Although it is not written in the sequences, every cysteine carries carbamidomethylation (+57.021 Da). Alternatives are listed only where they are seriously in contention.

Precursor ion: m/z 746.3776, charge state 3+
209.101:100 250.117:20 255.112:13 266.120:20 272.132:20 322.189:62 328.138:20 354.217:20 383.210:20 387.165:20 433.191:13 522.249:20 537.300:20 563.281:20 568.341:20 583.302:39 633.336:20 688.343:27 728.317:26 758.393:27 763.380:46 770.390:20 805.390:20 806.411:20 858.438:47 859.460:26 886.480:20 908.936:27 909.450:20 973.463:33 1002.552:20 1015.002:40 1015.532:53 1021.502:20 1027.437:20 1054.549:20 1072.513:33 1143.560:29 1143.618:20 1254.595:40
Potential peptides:
- AHIVFNFHQAVDGIQEQQR | fairly high, 90%
PTMs: none
Formula: C99H149N31O29
Calculated mass: 2236.1137 Da
Bonds covered: 8 of 18
Observed mass: 2236.111 Da
Residues whose order the peaks leave open: A1-H2, F5-Q9, G13-I14, Q15-R19
Peak annotations: 688.343: y5+ | 858.438: y7+ | 973.463: y8+ | 1072.513: y9+ | 1143.560: y10+ | 908.936: y15++ | 1015.002: y17++ | 209.101: b2+ | 322.189: b3+ | 583.302: b10++ | 272.132: y4-NH3++ | 1054.549: y9-H2O+ | 563.281: y10-H2O++ | 1254.595: y11-NH3+

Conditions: Source species: Oncorhynchus mykiss. Sample details: material: posterior intestinal mucosa; treatment: Yersinia ruckeri biotype 2 (A7959-11) bath exposure; time: 3 days post exposure; extract: FASP tryptic digest. The proteins had been digested by trypsin. Analysis was carried out on TripleTOF 5600.